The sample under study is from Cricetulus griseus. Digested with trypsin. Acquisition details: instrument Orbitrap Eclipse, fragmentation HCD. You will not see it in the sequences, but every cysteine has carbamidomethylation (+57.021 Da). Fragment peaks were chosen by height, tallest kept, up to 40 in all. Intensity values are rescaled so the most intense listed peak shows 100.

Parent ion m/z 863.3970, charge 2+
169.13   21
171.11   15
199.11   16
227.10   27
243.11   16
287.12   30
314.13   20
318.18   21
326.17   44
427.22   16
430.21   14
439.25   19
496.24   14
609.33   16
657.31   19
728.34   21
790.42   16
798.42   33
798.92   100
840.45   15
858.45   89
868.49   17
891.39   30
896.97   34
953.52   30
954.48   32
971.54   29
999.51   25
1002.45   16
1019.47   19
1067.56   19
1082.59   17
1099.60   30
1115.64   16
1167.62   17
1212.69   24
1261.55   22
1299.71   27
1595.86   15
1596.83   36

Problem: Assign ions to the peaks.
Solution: y7 891.39 | y2 287.12 | y10 1261.55 | y6 728.34 | b3 318.18 | y5 657.31 | y8 1019.47 | y8-NH3 1002.45 | b2 171.11

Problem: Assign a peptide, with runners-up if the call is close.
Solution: IGFFNQQYAEQLHM (prob. 0.90)